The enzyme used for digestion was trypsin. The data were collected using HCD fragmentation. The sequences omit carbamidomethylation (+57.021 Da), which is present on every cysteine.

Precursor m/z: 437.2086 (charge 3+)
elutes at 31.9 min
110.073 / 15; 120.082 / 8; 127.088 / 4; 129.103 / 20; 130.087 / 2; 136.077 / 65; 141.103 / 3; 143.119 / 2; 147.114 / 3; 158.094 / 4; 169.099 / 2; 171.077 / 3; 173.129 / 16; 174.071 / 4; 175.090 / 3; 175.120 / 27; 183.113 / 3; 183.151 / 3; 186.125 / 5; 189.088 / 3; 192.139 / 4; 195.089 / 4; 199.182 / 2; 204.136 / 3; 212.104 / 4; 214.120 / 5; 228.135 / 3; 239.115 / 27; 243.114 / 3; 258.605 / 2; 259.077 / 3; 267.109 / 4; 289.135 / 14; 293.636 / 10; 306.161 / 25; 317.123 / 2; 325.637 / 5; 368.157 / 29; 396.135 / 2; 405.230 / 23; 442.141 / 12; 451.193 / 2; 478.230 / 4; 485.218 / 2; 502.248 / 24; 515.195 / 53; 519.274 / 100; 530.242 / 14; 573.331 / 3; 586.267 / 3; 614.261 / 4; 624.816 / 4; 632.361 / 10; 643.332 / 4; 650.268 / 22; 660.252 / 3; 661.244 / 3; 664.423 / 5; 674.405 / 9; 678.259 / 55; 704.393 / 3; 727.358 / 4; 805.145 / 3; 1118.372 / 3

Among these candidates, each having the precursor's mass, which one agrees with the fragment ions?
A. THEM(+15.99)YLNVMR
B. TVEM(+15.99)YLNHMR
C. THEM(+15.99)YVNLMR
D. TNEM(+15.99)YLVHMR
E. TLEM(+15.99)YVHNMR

Choice A (THEM(+15.99)YLNVMR). b and y ions matched in the spectrum: 9 for A, 2 for B, 7 for C, 2 for D and 2 for E.

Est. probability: 0.99
Peak identities:
- 519.274: y4
- 136.077: imm. Y
- 678.259: b5
- 515.195: b4
- 368.157: b3
- 175.120: y1
- 239.115: b2
- 306.161: y2
- 502.248: y4-NH3
- 405.230: y3
- 650.268: a5
- 110.073: imm. H
- 289.135: y2-NH3
- 632.361: y5
- 186.125: internal NV-CO
- 214.120: internal NV
- 614.261: b5-CH4SO
- 158.094: y1-NH3
- 267.109: internal HE
- 660.252: b5-H2O
- 228.135: internal LN
- 451.193: b4-CH4SO